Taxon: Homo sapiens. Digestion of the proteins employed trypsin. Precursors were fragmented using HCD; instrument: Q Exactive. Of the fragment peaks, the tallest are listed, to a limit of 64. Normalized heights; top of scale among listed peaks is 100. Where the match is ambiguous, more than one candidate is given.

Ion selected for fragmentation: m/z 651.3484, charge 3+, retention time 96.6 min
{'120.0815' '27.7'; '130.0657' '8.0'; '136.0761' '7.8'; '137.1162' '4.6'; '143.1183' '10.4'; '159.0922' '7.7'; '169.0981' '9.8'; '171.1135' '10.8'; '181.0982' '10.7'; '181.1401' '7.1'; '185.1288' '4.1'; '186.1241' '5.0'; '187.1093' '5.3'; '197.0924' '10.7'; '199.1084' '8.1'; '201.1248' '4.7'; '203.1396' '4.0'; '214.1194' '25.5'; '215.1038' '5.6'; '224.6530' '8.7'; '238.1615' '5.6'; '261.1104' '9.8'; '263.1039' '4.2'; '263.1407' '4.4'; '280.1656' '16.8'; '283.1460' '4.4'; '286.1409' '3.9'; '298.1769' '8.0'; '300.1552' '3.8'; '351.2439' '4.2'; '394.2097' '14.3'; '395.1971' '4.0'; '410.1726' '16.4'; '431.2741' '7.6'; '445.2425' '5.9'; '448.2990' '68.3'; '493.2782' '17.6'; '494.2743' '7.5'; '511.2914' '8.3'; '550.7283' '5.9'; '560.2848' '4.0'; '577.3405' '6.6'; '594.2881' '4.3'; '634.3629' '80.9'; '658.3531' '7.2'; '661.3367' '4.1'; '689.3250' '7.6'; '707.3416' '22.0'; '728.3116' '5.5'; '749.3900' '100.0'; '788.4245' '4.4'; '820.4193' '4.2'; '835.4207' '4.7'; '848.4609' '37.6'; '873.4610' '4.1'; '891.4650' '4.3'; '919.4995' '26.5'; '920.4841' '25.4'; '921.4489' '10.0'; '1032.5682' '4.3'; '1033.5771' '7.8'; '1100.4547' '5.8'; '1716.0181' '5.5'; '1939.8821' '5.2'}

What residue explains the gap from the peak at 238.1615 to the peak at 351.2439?
The difference is 113.0824, which corresponds to leucine or isoleucine (L/I), residue mass 113.0841.

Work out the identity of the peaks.
immonium F: 120.08
AV-CO internal: 143.12
AV internal: 171.11
PT-H2O internal: 181.10
y1: 181.14
IA internal: 185.13
a2: 186.12
VD-CO internal: 187.11
b2-NH3: 197.09
PT internal: 199.11
TV internal: 201.12
b2: 214.12
VD internal: 215.10
y4++: 224.65
y2: 238.16
FD internal: 263.10
y5-H2O++: 280.17
AVD internal: 286.14
PTV internal: 298.18
DIA internal: 300.16
y3: 351.24
b4-H2O: 394.21
b4-NH3: 395.20
FFD internal: 410.17
y4-NH3: 431.27
PTVF internal: 445.24
y4: 448.30
b5-H2O: 493.28
b5: 511.29
y5: 577.34
y6: 634.36
b6: 658.35
PTVFFD internal: 707.34
y7: 749.39
y8: 848.46
y9: 919.50
y10: 1032.57

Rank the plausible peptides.
* VNPTVFFDIAVDGEPLGR(+6.02) | 99%

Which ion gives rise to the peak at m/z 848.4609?
m/z 848.4609 corresponds to y8, i.e. the last 8 residues (VDGEPLGR), charge 1+.

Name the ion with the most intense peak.
The ion y7 accounts for m/z 749.3900: the last 7 residues (DGEPLGR), charge 1+.

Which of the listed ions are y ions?
y1, y2, y3, y4, y5, y6, y7, y8, y9 and y10.